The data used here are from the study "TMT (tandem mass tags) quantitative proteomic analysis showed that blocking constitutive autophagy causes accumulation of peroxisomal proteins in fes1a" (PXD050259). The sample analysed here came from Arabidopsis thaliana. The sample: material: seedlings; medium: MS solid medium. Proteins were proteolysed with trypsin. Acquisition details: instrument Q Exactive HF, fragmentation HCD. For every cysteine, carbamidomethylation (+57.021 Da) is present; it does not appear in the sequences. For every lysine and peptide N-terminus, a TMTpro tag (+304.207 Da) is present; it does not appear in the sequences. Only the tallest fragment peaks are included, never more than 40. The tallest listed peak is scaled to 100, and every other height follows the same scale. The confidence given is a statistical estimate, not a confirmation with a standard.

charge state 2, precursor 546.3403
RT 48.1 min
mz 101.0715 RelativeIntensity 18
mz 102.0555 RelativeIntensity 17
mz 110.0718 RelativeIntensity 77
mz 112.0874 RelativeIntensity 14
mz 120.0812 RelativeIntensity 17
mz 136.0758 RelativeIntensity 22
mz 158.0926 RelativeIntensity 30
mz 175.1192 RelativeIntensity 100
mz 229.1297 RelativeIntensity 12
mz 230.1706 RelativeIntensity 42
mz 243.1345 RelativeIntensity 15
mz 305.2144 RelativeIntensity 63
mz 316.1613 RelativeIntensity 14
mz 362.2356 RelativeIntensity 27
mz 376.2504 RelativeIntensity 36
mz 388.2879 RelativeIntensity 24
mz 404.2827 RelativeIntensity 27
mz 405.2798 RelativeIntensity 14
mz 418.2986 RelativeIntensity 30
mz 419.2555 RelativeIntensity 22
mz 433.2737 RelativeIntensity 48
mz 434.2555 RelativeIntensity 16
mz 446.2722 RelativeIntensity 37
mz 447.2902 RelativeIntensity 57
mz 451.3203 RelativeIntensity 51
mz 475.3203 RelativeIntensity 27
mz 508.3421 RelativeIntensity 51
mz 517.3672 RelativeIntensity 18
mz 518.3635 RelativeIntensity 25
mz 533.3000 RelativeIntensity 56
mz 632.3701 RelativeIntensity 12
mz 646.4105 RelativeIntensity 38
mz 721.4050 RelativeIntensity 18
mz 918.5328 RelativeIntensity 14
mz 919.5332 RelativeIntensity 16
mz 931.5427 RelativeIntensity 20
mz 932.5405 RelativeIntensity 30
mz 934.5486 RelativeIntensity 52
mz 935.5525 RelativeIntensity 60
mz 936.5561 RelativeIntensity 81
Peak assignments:
102.0555: immonium E
112.0874: immonium R-NH3
158.0926: y1-NH3+
175.1192: y1+
229.1297: y2-NH3+
305.2144: whole tag
316.1613: y3-NH3+
404.2827: b1+
446.2722: y4+
517.3672: b2+
646.4105: b3+
Rank 1: VIEISAR
Assignment confidence: 0.98
Alternative assignments: none
Modified residues: only the fixed ones
Elemental formula: C42[13C]7H87N11[15N]2O14
Monoisotopic mass: 1090.6671 Da
Explained intensity: 27%
Bonds covered: 4 of 6
Precursor neutral mass: 1090.666 Da
Residues the ladder does not order: I4-A6